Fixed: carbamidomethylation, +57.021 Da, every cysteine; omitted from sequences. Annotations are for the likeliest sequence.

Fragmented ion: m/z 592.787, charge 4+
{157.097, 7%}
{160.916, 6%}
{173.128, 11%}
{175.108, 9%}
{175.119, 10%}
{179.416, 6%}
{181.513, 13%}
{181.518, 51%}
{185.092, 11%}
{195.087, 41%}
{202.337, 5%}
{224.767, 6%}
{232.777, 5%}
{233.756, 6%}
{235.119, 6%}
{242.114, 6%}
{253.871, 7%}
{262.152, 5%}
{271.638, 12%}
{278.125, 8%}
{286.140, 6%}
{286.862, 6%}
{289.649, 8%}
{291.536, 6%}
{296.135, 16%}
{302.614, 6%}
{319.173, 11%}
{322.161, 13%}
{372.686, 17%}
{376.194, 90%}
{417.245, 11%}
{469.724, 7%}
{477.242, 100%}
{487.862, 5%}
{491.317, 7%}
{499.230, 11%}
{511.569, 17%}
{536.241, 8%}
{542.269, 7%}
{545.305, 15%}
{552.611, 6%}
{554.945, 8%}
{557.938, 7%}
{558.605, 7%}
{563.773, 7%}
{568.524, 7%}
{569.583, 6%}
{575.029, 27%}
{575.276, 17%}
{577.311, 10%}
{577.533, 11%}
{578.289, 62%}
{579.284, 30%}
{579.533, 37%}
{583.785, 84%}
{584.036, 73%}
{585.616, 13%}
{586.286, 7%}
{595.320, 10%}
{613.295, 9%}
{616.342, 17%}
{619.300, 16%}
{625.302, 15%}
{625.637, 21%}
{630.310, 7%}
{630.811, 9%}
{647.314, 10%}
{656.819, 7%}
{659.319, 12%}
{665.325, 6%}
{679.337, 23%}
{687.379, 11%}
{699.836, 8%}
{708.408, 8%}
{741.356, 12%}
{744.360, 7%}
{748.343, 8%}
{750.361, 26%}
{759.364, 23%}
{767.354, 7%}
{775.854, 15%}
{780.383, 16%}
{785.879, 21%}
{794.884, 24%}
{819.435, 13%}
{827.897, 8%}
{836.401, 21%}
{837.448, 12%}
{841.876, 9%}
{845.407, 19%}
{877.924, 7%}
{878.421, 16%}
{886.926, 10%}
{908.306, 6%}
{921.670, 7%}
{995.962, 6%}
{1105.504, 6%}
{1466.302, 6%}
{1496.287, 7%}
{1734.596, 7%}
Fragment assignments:
175.12 → y1
195.09 → b2
235.12 → int PH
262.15 → y2
278.13 → b3-H2O
289.65 → y6++
296.14 → b3
319.17 → y3
376.19 → y4
477.24 → y5
577.31 → b6-H2O
578.29 → y6
595.32 → b6
665.33 → b12++
679.34 → y7
699.84 → b13-H2O++
708.41 → b7
750.36 → b14-H2O++
759.36 → b14++
780.38 → y8
785.88 → b15-H2O++
794.88 → b15++
819.44 → b8-H2O
836.40 → b16-H2O++
837.45 → b8
845.41 → b16++
886.93 → b17-H2O++
Putative peptide: GHTVTVIEPHEESTATTTTGGSR [very high]
Calculated mass: 2367.1302 Da | Share of listed intensity explained: 40% | Bond coverage: 15 of 22 | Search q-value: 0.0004 | Taxon: Chlamydomonas reinhardtii | Residues whose order the peaks leave open: G1-H2, V4-V6, P9-E12, S13-T14

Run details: Material from Chlamydomonas reinhardtii was analysed. Recorded for this sample: strain: CC-4422 (dhc1b-3, mt+); genotype: dhc1b-3 temperature-sensitive dynein-2 heavy chain mutant; material: cilia; treatment: 34 °C for 10 hours, in situ DSSO cross-linking; medium: Tris-acetate-phosphate (TAP); extract: DSSO cross-linked peptides, size exclusion chromatography fraction; fraction: SEC C4. The protease used was trypsin. Instrument for these spectra: Orbitrap Eclipse.